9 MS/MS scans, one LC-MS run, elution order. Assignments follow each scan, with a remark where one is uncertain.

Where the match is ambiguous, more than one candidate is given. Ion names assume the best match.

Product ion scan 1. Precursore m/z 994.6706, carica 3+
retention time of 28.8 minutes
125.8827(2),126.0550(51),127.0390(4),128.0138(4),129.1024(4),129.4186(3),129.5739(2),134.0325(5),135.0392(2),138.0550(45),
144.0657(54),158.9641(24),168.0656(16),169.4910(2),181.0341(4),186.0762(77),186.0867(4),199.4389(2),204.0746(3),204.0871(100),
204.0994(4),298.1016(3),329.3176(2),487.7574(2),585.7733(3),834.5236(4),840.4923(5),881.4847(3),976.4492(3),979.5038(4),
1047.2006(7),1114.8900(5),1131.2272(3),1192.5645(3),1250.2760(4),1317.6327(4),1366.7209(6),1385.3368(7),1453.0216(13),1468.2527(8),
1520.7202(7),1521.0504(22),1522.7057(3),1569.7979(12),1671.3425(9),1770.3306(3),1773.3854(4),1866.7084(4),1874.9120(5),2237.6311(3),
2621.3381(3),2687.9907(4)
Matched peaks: -
Best hit: not identified

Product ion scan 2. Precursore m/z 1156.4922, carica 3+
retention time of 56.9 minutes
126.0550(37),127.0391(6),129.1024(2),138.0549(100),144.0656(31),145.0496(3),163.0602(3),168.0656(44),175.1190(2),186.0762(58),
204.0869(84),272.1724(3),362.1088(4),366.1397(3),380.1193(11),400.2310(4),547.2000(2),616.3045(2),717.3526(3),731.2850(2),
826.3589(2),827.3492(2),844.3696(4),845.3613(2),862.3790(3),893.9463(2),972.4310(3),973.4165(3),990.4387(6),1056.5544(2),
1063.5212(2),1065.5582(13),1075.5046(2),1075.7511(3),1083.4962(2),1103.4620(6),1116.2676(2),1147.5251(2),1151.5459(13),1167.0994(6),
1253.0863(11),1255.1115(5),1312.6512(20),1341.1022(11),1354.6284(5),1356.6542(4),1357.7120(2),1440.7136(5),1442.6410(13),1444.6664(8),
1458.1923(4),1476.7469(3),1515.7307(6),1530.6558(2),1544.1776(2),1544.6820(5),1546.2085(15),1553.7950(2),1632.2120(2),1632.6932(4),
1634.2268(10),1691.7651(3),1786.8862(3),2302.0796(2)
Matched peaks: -
Best hit: no reliable match

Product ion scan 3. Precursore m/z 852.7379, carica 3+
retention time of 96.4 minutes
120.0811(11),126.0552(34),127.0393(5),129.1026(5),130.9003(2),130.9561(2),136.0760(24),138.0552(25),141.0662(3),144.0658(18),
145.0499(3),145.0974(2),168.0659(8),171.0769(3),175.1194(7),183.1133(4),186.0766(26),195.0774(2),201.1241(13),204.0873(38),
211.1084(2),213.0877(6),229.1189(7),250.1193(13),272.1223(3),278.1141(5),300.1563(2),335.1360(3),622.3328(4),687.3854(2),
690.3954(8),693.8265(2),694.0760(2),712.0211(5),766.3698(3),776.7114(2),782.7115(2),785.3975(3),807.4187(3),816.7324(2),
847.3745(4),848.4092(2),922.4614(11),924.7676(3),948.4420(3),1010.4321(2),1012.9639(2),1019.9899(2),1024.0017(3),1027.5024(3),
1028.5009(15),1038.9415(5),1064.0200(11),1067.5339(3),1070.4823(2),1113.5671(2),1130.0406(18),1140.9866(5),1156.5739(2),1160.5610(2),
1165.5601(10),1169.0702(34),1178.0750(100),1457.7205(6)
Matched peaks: -
Best hit: no peptide assigned

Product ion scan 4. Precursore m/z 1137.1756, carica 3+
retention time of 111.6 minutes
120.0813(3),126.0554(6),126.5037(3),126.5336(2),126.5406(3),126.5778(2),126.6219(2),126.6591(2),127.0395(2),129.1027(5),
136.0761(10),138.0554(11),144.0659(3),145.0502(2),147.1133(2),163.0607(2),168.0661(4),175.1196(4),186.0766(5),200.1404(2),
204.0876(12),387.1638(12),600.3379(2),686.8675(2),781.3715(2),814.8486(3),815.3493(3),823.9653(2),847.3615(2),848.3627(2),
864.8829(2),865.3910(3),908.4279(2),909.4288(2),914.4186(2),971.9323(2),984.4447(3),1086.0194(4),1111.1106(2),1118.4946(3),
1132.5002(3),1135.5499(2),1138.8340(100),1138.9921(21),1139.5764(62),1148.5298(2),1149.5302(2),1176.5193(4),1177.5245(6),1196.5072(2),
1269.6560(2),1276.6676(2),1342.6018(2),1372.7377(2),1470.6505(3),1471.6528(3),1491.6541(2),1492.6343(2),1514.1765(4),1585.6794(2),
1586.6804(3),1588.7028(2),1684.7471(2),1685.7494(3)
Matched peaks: -
Best hit: unassigned

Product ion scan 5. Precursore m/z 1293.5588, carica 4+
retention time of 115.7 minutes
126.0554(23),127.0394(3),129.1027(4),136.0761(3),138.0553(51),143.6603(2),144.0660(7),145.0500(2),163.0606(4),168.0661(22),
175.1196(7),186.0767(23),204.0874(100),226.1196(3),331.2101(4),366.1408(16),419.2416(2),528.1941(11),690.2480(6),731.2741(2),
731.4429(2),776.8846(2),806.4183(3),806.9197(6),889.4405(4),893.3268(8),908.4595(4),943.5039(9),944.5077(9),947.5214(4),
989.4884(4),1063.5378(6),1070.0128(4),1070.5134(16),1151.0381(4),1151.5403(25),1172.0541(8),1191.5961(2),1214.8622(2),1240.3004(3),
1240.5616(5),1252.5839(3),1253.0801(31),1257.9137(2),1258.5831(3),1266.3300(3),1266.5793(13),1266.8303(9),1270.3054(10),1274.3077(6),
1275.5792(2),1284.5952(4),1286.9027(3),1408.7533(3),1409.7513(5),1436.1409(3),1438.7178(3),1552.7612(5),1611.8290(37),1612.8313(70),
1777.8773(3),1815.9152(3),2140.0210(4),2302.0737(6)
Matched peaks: -
Best hit: no confident match

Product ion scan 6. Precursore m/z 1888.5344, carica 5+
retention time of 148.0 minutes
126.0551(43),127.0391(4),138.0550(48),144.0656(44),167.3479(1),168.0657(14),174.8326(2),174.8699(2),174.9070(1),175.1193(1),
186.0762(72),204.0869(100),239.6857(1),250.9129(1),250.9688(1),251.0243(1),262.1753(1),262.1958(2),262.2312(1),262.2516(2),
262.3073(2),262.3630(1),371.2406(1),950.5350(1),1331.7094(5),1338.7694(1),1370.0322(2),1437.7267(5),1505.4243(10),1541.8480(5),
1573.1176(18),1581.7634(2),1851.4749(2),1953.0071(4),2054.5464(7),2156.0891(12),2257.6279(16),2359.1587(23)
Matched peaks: -
Best hit: unidentified

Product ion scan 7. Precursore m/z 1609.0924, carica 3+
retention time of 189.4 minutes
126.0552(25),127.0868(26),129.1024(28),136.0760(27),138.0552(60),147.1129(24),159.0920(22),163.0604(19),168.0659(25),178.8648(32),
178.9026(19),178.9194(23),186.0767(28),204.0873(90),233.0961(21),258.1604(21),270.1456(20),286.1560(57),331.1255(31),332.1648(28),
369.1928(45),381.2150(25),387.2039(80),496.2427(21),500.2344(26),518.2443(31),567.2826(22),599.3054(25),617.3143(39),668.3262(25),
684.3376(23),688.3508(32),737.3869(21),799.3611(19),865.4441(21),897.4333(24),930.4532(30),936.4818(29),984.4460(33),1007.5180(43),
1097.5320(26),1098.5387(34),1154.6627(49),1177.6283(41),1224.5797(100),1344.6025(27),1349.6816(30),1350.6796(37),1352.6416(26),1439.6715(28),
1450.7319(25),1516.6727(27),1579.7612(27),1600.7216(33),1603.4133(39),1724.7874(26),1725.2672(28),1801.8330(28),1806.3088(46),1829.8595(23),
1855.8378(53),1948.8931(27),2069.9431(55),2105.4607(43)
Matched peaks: -
Best hit: none found

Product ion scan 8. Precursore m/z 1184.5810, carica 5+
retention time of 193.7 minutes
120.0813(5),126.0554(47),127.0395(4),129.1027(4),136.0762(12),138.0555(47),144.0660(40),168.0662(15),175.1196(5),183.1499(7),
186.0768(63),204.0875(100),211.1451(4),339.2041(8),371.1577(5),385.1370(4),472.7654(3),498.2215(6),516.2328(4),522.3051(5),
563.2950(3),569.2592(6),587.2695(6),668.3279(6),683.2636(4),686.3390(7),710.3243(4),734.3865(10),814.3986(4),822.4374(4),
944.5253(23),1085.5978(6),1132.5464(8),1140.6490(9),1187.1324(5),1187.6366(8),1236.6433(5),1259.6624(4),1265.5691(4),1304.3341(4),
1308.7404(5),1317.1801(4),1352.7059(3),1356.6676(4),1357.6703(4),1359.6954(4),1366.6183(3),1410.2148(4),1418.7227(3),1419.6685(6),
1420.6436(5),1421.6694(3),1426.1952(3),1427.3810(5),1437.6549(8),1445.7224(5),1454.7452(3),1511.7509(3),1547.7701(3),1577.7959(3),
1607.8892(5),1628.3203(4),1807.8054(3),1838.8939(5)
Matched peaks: -
Best hit: no reliable match

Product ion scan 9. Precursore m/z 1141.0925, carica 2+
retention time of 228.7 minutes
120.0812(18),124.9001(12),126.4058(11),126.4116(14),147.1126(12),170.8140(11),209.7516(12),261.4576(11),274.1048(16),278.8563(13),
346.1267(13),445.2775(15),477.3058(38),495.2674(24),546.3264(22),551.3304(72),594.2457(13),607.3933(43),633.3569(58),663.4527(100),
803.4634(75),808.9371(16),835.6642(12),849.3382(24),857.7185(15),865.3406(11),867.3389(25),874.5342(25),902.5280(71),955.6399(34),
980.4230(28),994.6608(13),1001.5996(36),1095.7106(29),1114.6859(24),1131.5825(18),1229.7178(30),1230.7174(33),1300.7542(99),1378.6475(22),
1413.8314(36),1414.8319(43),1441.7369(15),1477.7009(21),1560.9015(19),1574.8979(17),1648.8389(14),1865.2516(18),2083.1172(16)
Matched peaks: -
Best hit: unidentified

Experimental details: In terms of species, the sample is from Bombyx mori. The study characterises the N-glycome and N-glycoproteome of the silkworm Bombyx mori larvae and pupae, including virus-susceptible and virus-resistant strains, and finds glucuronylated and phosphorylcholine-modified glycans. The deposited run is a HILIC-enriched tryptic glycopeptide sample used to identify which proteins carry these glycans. Sample conditions: extract: HILIC glycopeptide enrichment, trypsin in-solution digest. Proteolysis: trypsin. MS/MS on Q Exactive HF, fragmentation by HCD.